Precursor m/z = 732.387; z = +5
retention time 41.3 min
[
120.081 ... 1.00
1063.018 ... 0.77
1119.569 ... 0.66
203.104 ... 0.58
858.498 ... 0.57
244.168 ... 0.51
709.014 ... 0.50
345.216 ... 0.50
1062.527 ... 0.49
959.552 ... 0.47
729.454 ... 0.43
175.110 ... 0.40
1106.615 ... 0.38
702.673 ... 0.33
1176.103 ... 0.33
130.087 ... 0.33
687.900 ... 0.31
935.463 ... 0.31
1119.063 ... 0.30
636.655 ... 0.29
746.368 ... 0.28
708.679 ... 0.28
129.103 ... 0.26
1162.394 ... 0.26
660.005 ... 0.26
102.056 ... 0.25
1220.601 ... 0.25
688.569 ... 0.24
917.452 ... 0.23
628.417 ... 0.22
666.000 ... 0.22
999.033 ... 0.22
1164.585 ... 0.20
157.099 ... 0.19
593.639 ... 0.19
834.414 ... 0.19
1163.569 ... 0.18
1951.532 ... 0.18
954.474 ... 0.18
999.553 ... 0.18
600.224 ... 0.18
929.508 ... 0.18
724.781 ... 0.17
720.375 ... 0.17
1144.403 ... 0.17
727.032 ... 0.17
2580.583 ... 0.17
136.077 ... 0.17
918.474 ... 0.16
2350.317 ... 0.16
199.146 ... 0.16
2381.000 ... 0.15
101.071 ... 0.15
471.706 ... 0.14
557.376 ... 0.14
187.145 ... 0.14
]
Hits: {"TTPEGSIKPFEGKPEPGDLESELLFTETALVTPK": 0.90}
Mods: none; Elemental formula: C165H261N37O56; Share of listed intensity explained: 38%; Bonds covered: 10 of 33; Protein: Adenylyl-sulfate reductase subunit beta (aprB, A0A4P6HNY9); Precursor neutral mass: 3656.899 Da; Order not fixed by the main ion series: P3-E22, L30-V31, P33-K34
Fragment assignments:
120.081	Imm-F
203.104	b2
858.498	y8
244.168	y2
345.216	y3
959.552	y9
729.454	y7
175.110	a2
1106.615	y10
130.087	y1-NH3
129.103	y1-H2O
102.056	Imm-E
628.417	y6
1163.569	b22²⁺
557.376	y5

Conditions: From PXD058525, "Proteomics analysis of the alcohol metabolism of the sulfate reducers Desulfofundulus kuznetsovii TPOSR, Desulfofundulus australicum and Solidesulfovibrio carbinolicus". Recorded for this sample: material: cells; genotype: wild type; treatment: electron donor: ethanol; dose: 20 mM; medium: sulfate basal medium with cobalt and vitamin B12; time: mid-exponential phase. Protease for the digest: trypsin. Acquisition details: instrument Orbitrap Exploris 480, fragmentation HCD.